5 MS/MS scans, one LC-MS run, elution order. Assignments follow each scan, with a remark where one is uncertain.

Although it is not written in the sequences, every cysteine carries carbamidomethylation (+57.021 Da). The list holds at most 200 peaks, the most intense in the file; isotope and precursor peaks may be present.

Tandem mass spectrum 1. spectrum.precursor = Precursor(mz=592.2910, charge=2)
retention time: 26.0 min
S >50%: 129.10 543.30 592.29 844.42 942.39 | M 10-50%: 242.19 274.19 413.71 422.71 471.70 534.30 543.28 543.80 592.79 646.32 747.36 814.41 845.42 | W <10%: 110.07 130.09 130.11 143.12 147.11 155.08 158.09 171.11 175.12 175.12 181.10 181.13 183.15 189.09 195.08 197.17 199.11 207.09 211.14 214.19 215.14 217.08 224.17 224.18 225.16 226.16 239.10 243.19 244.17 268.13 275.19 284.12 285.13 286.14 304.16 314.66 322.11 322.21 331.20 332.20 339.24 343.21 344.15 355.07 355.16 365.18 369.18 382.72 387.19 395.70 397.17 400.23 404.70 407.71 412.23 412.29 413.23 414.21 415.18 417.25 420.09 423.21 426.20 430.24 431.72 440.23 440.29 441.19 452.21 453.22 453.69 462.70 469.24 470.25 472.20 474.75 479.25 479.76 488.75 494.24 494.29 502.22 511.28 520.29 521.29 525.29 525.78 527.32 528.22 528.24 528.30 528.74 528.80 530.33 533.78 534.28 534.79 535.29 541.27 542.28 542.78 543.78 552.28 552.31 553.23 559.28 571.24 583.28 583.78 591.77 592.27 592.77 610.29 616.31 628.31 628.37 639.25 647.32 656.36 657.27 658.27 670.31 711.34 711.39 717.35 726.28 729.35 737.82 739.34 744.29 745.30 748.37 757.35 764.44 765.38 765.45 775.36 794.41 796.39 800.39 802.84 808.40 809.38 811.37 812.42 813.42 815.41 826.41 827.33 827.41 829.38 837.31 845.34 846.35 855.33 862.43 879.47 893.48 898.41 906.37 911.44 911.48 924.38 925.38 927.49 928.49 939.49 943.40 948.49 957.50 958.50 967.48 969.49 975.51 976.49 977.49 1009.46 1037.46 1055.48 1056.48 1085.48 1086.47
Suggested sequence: KLPTSESS(+79.97)VR
Est. probability: 0.80
Not ruled out: KLPTSES(+79.97)SVR [0.20]
The doubt is over which residue is modified.
Annotated peaks (top candidate): 175.12: y1; 274.19: y2; 441.19: y3; 528.22: y4; 657.27: y5; 744.29: y6; 845.34: y7; 942.39: y8; 471.70: y8(2+); 1055.48: y9; 528.24: y9(2+); 242.19: b2; 339.24: b3; 440.29: b4; 527.32: b5; 656.36: b6; 1009.46: b9; 158.09: y1-NH3; 343.21: y3-H3PO4; 430.24: y4-H3PO4; 559.28: y5-H3PO4; 639.25: y5-H2O; 646.32: y6-H3PO4; 726.28: y6-H2O; 747.36: y7-H3PO4; 827.33: y7-H2O; 844.42: y8-H3PO4; 924.38: y8-H2O; 422.71: y8-H3PO4(2+); 462.70: y8-H2O(2+); 957.50: y9-H3PO4; 1037.46: y9-H2O; 479.25: y9-H3PO4(2+); 224.18: b2-H2O; 225.16: b2-NH3; 322.21: b3-NH3; 812.42: b8-H3PO4; 911.48: b9-H3PO4; 214.19: a2; 412.29: a4; 628.37: a6; 543.30: precursor-H3PO4(2+); 583.28: precursor-H2O(2+); 583.78: precursor-NH3(2+); 592.29: precursor(2+); 171.11: int(PT-CO); 181.10: int(PT-H2O); 183.15: int(LP-CO); 189.09: int(TS); 199.11: int(PT); 211.14: int(LP); 217.08: int(SE); 268.13: int(PTS-H2O); 286.14: int(PTS); 415.18: int(PTSE); 502.22: int(PTSES); 243.19: b2 13C; 275.19: y2 13C; 423.21: y8-H3PO4(2+) 13C; 472.20: y8(2+) 13C; 479.76: y9-H3PO4(2+) 13C; 528.74: y9(2+) 13C; 543.80: precursor-H3PO4(2+) 13C; 592.79: precursor(2+) 13C; 647.32: y6-H3PO4 13C; 658.27: y5 13C; 745.30: y6 13C; 748.37: y7-H3PO4 13C; 813.42: b8-H3PO4 13C; 845.42: y8-H3PO4 13C; 846.35: y7 13C; 925.38: y8-H2O 13C; 943.40: y8 13C; 958.50: y9-H3PO4 13C; 1056.48: y9 13C

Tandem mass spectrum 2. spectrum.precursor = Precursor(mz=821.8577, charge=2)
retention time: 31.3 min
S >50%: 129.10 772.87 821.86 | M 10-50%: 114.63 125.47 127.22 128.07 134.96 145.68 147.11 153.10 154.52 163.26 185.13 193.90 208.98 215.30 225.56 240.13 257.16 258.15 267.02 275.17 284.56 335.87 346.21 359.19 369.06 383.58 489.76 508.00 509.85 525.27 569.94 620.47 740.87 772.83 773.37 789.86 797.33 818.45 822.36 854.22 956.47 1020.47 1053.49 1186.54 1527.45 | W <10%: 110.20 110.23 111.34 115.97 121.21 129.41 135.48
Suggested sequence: KETPS(+79.97)PEM(+15.99)ETAAQK
Est. probability: 0.90
Not ruled out: -
Elemental formula: C64H108N17O29PS | Precursor error: +3.1 ppm | Matched intensity: 56% | Bond coverage: 6 of 13 | From protein: Unconventional myosin-IXb (Myo9b, Q9QY06) | Order not fixed by the main ion series: K1-E2, P4-S5, P6-A11
Annotated peaks: 147.11: y1; 275.17: y2; 346.21: y3; 1020.47: y9; 258.15: b2; 359.19: b3; 129.10: y1-H2O; 257.16: y2-H2O; 956.47: y9-CH4SO; 1186.54: y11-H3PO4; 240.13: b2-H2O; 525.27: b5-H3PO4; 772.87: precursor-H3PO4(2+); 789.86: precursor-CH4SO(2+); 821.86: precursor(2+); 773.37: precursor-H3PO4(2+) 13C; 822.36: precursor(2+) 13C

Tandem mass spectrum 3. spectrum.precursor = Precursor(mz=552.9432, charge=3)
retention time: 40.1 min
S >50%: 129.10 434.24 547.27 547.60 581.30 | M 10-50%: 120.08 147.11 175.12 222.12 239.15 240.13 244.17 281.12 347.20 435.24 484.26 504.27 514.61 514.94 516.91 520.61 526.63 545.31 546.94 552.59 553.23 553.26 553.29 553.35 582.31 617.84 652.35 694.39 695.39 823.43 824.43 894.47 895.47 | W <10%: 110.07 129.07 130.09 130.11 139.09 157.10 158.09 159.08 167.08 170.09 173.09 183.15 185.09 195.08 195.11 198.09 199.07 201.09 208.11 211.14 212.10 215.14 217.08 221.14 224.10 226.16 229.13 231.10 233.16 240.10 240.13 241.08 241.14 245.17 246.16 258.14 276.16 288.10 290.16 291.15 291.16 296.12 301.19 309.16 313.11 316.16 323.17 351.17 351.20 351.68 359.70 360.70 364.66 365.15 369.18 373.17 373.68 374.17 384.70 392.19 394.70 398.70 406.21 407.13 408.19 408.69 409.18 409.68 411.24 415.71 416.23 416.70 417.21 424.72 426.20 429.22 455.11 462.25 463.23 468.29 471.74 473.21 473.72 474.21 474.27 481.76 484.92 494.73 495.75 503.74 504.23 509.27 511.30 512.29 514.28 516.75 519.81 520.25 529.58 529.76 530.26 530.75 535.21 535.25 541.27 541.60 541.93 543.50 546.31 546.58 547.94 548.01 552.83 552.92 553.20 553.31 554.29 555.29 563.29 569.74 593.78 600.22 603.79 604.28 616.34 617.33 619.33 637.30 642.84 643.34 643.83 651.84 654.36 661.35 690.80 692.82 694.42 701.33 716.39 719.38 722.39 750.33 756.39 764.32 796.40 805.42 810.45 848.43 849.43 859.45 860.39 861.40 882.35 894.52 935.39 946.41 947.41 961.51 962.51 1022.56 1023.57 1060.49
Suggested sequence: QKS(+79.97)PNKAELFSTAR
Est. probability: 0.99
Not ruled out: -
Elemental formula: C68H114N21O25P | Precursor error: +2.7 ppm | Matched intensity: 36% | Bond coverage: 10 of 13 | From protein: Replication factor C subunit 1 (Rfc1, P35601) | Order not fixed by the main ion series: Q1-S3, P4-N5
Annotated peaks: 175.12: y1; 246.16: y2; 347.20: y3; 434.24: y4; 581.30: y5; 291.16: y5(2+); 694.39: y6; 823.43: y7; 894.47: y8; 1022.56: y9; 617.33: y11(2+); 158.09: y1-NH3; 229.13: y2-NH3; 416.23: y4-H2O; 563.29: y5-H2O; 805.42: y7-H2O; 651.84: y12-H3PO4(2+); 239.15: b2-H2O; 240.13: b2-NH3; 120.08: b2-H2O(2+); 407.13: b3-NH3; 373.17: b6-H2O(2+); 408.69: b7-H2O(2+); 409.18: b7-NH3(2+); 946.41: b8-NH3; 473.21: b8-H2O(2+); 529.76: b9-H2O(2+); 546.94: precursor-H2O(3+); 173.09: int(TA); 201.09: int(AE); 212.10: int(PN); 411.24: int(PNKA); 241.14: b2-NH3 13C; 373.68: b6-H2O(2+) 13C; 435.24: y4 13C; 473.72: b8-H2O(2+) 13C; 530.26: b9-H2O(2+) 13C; 582.31: y5 13C; 695.39: y6 13C; 824.43: y7 13C; 895.47: y8 13C; 947.41: b8-NH3 13C; 1023.57: y9 13C

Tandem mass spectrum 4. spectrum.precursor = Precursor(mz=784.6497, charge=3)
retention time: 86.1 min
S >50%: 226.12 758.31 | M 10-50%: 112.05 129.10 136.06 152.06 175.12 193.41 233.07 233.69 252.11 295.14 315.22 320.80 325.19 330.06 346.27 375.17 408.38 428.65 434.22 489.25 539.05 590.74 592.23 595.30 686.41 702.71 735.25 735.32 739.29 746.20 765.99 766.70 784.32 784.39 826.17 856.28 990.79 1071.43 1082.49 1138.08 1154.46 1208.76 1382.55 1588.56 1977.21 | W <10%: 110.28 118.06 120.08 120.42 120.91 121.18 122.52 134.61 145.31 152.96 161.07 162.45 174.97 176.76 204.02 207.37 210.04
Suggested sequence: NHLS(+79.97)PQEGGATPQVPS(+79.97)PCCR
Est. probability: 0.90
Not ruled out: -
Elemental formula: C89H144N30O37P2S2 | Precursor error: +2.0 ppm | Matched intensity: 34% | Bond coverage: 6 of 19 | From protein: Sentrin-specific protease 3 (Senp3, Q9EP97) | Order not fixed by the main ion series: N1-H2, L3-A10, P12-V14, P15-S16, P17-C19
Annotated peaks: 175.12: y1; 592.23: y4; 856.28: y6; 428.65: y6(2+); 590.74: y9(2+); 252.11: b2; 1071.43: b10; 758.31: y6-H3PO4; 1082.49: y9-H3PO4; 434.22: b4-H3PO4; 739.29: b6-H2O; 1154.46: b11-H2O; 325.19: int(PQV)

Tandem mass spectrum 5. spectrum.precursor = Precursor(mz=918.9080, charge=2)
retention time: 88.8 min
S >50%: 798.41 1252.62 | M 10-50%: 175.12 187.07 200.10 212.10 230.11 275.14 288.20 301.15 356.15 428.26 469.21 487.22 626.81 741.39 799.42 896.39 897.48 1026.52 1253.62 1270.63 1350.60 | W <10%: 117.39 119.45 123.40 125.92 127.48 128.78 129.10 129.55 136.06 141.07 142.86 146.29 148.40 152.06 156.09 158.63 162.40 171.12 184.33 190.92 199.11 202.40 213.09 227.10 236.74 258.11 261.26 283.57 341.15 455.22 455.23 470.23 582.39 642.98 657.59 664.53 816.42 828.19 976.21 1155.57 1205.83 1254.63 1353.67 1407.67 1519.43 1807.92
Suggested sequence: ADAQTPEEVGPSEAS(+79.97)LR
Est. probability: 0.95
Not ruled out: -
Elemental formula: C72H118N21O33P | Precursor error: +4.1 ppm | Matched intensity: 68% | Bond coverage: 6 of 16 | From protein: Vacuolar ATPase assembly protein VMA22 (Vma22, Q8VE99) | Order not fixed by the main ion series: A1-D2, Q4-T5, P6-V9, G10-S15
Annotated peaks: 175.12: y1; 288.20: y2; 896.39: y8; 1350.60: y12; 187.07: b2; 258.11: b3; 487.22: b5; 428.26: y4-H3PO4; 741.39: y7-H3PO4; 798.41: y8-H3PO4; 897.48: y9-H3PO4; 1026.52: y10-H3PO4; 1155.57: y11-H3PO4; 1252.62: y12-H3PO4; 626.81: y12-H3PO4(2+); 1353.67: y13-H3PO4; 469.21: b5-H2O; 230.11: a3; 199.11: int(TP); 200.10: int(AQ); 227.10: int(PE); 301.15: int(AQT); 356.15: int(PEE); 455.22: int(PEEV); 799.42: y8-H3PO4 13C; 1253.62: y12-H3PO4 13C; 1254.63: y12-H3PO4 13C2

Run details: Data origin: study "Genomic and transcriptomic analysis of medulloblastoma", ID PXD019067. The sample is from Mus musculus. The study asks how loss of the nuclear-envelope phosphatase CTDNEP1 drives MYC-amplified medulloblastoma. Label-free phosphoproteomics compared primary cerebellar neural progenitor cells from Ctdnep1 conditional knockout mice with control mice to find candidate CTDNEP1 substrates. Conditions of this sample: material: cerebellar neural progenitor cells (primary culture); extract: phosphopeptides. Cleaved with trypsin. Tandem mass spectra were obtained on LTQ Orbitrap Elite.